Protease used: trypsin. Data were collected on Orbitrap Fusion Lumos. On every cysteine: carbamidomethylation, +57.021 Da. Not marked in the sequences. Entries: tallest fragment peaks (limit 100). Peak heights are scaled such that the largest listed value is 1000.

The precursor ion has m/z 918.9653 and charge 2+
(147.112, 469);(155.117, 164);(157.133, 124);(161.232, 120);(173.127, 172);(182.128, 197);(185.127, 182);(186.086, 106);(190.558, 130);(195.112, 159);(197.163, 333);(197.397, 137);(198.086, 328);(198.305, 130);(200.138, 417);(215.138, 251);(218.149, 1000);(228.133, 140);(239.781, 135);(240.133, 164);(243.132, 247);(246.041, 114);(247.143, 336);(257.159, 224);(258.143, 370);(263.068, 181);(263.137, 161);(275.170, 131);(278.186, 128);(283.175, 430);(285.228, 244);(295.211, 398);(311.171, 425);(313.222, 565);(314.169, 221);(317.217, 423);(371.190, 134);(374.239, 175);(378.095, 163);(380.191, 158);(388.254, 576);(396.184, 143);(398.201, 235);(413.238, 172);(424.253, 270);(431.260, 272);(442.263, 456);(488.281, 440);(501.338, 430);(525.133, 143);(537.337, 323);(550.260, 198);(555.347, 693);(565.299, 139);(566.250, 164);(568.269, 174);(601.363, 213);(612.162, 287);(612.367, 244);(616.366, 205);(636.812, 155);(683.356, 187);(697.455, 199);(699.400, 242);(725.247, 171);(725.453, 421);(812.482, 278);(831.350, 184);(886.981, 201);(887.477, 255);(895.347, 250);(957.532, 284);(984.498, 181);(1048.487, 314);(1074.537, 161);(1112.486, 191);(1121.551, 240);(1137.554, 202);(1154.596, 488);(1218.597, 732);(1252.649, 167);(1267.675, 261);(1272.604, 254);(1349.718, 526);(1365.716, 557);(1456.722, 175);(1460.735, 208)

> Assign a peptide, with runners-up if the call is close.
KAIELGLSM[Oxidation]DM[Oxidation]DLAVAK, probability 0.90

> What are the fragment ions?
147.112 is y1; 182.128 is b2-H2O; 200.138 is b2; 218.149 is y2; 240.133 is internal-GLS-H2O; 258.143 is internal-GLS; 285.228 is a3; 295.211 is b3-H2O; 313.222 is b3; 314.169 is internal-AIE; 317.217 is y3; 378.095 is internal-DM[Oxidation]D; 388.254 is y4; 413.238 is internal-IELG; 424.253 is b4-H2O; 442.263 is b4; 501.338 is y5; 525.133 is internal-M[Oxidation]DM[Oxidation]D; 537.337 is b5-H2O; 555.347 is b5; 612.367 is b6; 616.366 is y6; 697.455 is a7; 699.400 is y7-CH4SO; 725.453 is b7; 812.482 is b8; 1048.487 is y10-CH4SO; 1074.537 is b10; 1112.486 is y10; 1218.597 is y12-CH4SO; 1272.604 is b12-CH4SO; 1456.722 is b14-CH4SO

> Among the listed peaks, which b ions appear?
b2, b3, b4, b5, b6, b7, b8 and b10.